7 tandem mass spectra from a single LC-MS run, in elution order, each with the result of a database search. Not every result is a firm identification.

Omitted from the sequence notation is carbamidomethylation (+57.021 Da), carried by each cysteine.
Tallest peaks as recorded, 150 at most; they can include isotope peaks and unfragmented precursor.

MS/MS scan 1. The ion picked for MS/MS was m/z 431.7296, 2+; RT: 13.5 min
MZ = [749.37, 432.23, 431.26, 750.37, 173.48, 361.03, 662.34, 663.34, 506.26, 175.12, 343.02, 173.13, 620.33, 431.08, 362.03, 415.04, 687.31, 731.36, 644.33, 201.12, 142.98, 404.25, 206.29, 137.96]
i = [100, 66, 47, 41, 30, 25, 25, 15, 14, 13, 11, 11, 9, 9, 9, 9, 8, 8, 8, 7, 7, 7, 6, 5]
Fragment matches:
| m/z | ion |
|---|---|
| 173.13 | a2 |
| 201.12 | b2 |
| 404.25 | y4 |
| 644.33 | y6-H2O |
| 662.34 | y6 |
| 731.36 | y7-H2O |
| 749.37 | y7 |
| 750.37 | y7 iso1 |
Plausible peptides:
1. ISEEASVK [moderate]

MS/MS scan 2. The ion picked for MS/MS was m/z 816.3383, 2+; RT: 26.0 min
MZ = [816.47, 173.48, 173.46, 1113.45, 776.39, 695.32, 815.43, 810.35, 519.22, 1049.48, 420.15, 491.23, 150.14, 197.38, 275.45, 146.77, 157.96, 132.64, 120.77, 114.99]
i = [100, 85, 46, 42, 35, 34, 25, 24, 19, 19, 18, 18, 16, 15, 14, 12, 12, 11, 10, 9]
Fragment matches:
| m/z | ion |
|---|---|
| 420.15 | b4 |
| 491.23 | a5 |
| 519.22 | b5 |
| 695.32 | y5 |
| 810.35 | y6 |
| 1113.45 | y9 |
Plausible peptides:
1. SM(+15.99)ANVSTDDPM(+15.99)FER [high]
PTMs: oxidation on M2 and oxidation on M11 | Error: +1.1 ppm | Protein: Ribosome biogenesis ATPase (SJAG_00599, B6JW30) | Stretches of unproven order: S1-N4, S6-D8, P10-R14

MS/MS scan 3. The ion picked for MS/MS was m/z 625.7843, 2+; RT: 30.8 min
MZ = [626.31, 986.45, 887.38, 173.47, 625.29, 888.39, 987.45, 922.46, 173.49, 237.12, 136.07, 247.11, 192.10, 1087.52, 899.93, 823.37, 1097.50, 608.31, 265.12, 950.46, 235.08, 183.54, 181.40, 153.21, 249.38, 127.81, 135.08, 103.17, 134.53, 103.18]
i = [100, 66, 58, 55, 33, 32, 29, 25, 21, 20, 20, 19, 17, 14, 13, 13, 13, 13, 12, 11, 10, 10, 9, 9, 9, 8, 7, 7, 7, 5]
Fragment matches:
| m/z | ion |
|---|---|
| 136.07 | imm Y |
| 237.12 | a2 |
| 247.11 | b2-H2O |
| 265.12 | b2 |
| 887.38 | y7 |
| 888.39 | y7 iso1 |
| 922.46 | y8-CH4SO |
| 986.45 | y8 |
| 987.45 | y8 iso1 |
| 1087.52 | y9 |
Plausible peptides:
1. YTVDTM(+15.99)TFEK [moderate]

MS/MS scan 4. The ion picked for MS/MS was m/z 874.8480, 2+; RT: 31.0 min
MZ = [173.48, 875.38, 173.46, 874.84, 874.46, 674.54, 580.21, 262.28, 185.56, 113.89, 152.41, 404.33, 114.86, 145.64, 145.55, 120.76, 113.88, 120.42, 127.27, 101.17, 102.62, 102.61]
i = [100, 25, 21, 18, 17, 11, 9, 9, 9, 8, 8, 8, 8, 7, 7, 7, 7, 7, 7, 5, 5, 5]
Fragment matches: no ion series assigned
Plausible peptides: unassigned

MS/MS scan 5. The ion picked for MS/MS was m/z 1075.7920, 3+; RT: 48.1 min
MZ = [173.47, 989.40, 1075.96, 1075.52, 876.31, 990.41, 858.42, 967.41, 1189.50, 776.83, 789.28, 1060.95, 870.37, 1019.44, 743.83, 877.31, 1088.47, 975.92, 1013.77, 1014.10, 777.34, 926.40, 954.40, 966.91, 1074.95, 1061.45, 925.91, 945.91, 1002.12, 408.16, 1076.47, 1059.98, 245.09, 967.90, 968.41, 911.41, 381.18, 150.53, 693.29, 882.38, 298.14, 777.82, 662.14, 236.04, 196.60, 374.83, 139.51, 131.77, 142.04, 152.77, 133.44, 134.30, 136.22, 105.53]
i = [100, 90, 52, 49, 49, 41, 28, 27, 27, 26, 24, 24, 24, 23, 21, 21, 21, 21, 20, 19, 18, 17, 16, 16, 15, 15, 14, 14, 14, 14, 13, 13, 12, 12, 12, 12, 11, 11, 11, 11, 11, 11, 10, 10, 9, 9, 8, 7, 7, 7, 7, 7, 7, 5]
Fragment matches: no ion series assigned
Plausible peptides: none found

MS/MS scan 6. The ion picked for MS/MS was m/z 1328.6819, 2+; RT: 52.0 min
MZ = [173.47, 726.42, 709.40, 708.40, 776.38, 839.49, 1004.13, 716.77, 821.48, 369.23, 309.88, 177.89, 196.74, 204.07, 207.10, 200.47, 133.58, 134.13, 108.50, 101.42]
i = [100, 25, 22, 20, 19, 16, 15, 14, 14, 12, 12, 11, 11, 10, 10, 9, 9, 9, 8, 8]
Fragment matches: no ion series assigned
Plausible peptides: none found

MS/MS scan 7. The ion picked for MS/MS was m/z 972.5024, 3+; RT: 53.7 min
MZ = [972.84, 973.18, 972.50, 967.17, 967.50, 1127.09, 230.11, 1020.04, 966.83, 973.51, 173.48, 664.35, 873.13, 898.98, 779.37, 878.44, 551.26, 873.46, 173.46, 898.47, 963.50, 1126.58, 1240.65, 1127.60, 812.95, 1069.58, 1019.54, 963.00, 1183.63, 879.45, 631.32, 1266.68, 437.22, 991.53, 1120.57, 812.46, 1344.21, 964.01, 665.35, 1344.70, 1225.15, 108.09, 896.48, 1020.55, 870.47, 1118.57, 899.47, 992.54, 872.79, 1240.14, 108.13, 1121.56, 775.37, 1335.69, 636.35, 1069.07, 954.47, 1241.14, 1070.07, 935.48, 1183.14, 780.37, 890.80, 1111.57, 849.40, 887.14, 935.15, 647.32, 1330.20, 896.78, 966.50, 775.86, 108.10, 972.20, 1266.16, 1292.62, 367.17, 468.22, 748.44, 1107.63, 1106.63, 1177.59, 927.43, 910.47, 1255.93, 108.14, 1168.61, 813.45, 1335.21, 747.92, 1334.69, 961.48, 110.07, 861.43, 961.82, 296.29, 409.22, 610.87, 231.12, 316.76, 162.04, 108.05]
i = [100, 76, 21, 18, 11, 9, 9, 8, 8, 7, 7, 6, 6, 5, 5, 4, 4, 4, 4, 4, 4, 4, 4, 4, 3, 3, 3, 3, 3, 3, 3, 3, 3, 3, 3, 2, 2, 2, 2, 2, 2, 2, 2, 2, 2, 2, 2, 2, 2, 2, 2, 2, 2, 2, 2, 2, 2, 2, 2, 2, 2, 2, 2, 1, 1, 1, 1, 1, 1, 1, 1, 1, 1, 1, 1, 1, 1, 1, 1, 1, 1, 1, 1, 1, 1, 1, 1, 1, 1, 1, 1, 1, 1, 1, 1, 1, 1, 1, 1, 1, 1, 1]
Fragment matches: no ion series assigned
Plausible peptides: no confident match

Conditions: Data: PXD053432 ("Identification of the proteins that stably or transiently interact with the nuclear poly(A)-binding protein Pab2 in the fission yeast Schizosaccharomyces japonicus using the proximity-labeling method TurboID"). Organism: Schizosaccharomyces japonicus. The study asks which proteins stably or transiently associate with the nuclear poly(A)-binding protein Pab2 in fission yeast Schizosaccharomyces japonicus, as part of work on Pab2's role in centromeric heterochromatin. Biotinylated proteins from a strain expressing Pab2-TurboID were compared with those from the untagged parental strain. Sample conditions: material: vegetative cells; genotype: parental strain (untagged); treatment: no bait (parental control); extract: streptavidin enrichment of biotinylated proteins. Digested with trypsin. Instrument: Orbitrap Fusion; fragmentation: HCD.